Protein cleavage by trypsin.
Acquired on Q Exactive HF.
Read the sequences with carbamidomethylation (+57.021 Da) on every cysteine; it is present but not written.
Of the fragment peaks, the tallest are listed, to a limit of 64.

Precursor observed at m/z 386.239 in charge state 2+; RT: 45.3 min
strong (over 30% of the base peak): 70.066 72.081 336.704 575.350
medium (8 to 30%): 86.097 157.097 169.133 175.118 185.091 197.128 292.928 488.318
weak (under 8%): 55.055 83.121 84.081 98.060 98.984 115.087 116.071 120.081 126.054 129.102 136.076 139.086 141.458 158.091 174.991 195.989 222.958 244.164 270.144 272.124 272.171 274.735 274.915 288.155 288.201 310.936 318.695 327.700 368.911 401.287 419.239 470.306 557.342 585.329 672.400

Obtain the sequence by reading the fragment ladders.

Taking the precursor at m/z 386.239 with its charge of 2+, we get a neutral mass of 770.463 Da.

y fragments, read from the C-terminus, starting with one water and one proton (19.018):
y1 175.118: +156.100 = R
y2 288.201: +113.083 = L/I
y3 401.287: +113.086 = L/I
y4 488.318: +87.031 = S
y5 575.350: +87.032 = S
y6 672.400: +97.050 = P
From the end of the y ladder to the whole peptide (MH+): 99.07 = V

Matched peptide: VPSSLIR. Calculated mass: 770.465 Da. Telling L from I takes more than these masses.

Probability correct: 99%
Peak annotations:
* 175.118 = y1
* 288.201 = y2
* 401.287 = y3
* 488.318 = y4
* 575.350 = y5
* 672.400 = y6
* 336.704 = y6^2
* 197.128 = b2
* 158.091 = y1-NH3
* 470.306 = y4-H2O
* 557.342 = y5-H2O
* 327.700 = y6-H2O^2
* 169.133 = a2
* 157.097 = PS-CO internal
* 185.091 = PS internal
* 270.144 = SSL-H2O internal
* 272.124 = PSS internal
* 288.155 = SSL internal
* 70.066 = imm P
* 72.081 = imm V
* 86.097 = imm L/I